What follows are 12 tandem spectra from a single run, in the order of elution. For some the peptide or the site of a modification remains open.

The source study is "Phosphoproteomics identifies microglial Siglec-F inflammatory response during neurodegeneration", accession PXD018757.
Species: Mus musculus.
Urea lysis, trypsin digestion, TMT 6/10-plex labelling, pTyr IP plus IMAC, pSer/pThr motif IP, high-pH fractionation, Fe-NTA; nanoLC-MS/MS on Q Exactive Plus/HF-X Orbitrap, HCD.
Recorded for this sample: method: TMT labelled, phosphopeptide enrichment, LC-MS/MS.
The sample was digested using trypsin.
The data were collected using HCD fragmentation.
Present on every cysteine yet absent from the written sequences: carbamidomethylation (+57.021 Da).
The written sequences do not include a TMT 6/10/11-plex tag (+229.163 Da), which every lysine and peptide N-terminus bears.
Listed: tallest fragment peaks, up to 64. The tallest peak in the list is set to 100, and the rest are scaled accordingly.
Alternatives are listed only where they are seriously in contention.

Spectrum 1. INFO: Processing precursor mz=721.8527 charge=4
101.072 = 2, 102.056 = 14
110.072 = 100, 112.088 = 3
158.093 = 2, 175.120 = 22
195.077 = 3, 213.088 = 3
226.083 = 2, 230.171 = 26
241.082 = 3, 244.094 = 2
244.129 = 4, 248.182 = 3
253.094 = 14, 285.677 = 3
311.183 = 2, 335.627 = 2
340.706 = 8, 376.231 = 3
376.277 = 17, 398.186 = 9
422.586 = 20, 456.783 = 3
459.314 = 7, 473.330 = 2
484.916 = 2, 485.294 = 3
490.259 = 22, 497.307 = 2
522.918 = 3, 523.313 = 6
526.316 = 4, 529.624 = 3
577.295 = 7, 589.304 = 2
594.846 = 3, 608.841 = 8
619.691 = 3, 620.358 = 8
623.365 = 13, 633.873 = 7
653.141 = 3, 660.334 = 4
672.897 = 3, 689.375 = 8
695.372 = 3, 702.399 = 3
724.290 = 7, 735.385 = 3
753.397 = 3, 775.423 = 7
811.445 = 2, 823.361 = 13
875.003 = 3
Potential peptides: unassigned

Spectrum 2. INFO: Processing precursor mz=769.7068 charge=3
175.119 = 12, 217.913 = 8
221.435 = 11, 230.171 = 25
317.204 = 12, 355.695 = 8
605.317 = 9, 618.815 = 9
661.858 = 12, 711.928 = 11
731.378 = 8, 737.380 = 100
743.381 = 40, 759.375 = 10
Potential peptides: no confident match

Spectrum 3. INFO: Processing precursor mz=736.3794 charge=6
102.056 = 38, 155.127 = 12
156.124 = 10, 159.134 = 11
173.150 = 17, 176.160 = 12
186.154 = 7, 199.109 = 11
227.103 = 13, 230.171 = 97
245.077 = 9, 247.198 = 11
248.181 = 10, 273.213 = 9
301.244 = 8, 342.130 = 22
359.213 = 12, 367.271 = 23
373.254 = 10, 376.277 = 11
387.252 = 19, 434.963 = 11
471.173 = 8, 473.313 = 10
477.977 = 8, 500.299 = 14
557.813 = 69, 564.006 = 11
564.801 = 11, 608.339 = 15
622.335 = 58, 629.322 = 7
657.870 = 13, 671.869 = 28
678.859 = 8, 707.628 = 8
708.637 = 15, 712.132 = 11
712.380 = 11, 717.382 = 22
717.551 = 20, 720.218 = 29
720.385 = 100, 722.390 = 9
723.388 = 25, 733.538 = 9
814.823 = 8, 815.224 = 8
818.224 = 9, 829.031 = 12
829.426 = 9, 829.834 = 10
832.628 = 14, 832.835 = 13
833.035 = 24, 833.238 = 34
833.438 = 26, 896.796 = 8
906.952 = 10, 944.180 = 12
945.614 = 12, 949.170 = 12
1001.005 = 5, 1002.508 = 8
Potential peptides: none found

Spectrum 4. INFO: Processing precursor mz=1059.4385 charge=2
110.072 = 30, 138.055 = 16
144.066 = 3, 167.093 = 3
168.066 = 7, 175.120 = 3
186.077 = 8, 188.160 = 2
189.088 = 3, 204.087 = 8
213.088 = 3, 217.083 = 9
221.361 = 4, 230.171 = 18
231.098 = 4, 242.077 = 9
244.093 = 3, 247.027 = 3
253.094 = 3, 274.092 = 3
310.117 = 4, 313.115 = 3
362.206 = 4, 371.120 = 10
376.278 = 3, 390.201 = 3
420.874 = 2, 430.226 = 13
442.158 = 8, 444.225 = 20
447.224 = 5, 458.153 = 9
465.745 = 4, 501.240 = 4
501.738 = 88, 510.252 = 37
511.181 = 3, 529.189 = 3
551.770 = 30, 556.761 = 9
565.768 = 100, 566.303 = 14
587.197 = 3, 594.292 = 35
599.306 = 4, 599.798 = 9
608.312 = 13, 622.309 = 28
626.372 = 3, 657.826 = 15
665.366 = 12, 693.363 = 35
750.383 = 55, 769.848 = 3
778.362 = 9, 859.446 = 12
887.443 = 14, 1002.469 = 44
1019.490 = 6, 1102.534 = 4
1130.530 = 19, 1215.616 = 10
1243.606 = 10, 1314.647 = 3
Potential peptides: no reliable match

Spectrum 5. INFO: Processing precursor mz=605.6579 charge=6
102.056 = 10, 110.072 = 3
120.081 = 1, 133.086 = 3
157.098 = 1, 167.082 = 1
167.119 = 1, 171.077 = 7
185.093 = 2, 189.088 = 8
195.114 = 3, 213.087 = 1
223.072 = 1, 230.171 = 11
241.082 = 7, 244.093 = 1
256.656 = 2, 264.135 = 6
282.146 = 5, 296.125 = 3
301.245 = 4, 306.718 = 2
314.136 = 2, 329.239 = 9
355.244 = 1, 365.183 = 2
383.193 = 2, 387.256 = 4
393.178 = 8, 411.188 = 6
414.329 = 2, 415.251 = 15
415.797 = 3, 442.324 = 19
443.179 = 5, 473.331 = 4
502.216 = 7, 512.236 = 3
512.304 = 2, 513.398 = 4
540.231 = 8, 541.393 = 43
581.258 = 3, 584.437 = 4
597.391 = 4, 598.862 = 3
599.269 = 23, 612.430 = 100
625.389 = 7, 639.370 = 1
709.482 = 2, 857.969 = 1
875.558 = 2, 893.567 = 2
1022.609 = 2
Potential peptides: unidentified

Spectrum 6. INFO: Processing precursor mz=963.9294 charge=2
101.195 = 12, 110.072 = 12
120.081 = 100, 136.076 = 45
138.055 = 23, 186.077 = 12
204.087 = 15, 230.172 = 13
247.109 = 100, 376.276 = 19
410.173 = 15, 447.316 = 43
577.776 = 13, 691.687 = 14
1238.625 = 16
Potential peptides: no reliable match

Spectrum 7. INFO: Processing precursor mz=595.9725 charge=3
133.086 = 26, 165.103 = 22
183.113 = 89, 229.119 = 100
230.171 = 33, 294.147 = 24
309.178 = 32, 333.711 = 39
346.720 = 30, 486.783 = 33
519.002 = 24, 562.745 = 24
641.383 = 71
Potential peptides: unassigned

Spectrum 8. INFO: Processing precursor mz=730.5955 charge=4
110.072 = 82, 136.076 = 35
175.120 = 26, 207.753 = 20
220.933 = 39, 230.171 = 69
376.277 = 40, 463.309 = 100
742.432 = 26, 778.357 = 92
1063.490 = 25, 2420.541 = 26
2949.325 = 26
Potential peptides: unknown

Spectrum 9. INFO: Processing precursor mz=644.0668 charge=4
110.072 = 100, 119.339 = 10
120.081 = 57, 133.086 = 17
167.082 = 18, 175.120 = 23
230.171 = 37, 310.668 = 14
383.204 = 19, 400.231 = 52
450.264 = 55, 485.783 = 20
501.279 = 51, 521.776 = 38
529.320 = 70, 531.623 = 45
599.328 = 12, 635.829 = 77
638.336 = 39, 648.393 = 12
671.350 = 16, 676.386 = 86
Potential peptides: no confident match

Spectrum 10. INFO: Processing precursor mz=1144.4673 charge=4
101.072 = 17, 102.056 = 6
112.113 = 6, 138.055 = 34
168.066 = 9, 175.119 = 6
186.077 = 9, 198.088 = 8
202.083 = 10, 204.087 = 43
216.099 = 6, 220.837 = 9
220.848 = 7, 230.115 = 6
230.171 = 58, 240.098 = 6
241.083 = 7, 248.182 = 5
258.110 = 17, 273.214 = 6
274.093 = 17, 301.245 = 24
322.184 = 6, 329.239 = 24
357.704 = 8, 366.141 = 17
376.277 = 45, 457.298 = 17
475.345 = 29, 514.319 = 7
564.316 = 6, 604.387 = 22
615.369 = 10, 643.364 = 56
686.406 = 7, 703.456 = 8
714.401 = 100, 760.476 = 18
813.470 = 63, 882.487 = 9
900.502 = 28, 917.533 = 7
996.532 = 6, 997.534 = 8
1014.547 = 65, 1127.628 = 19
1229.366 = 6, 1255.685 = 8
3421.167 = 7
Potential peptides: unassigned

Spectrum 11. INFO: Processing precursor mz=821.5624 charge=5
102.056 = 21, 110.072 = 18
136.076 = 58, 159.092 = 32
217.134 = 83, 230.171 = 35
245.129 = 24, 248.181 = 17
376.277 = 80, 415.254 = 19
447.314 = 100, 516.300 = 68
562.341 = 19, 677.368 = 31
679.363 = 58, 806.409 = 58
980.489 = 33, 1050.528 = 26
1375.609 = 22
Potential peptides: unassigned

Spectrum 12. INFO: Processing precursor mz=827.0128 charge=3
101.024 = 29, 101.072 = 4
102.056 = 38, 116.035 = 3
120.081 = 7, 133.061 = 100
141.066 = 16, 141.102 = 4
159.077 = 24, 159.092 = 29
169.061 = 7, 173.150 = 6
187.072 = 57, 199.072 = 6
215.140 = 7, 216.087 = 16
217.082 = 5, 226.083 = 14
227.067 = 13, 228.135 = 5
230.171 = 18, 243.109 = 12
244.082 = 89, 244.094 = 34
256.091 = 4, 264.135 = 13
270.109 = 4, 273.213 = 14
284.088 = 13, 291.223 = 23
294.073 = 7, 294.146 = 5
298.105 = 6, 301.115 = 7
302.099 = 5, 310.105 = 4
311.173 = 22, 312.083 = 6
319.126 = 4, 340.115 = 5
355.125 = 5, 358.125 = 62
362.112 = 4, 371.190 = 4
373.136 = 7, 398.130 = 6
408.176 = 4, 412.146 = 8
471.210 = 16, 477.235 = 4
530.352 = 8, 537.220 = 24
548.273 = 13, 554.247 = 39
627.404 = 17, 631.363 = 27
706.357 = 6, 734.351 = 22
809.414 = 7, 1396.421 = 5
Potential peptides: no reliable match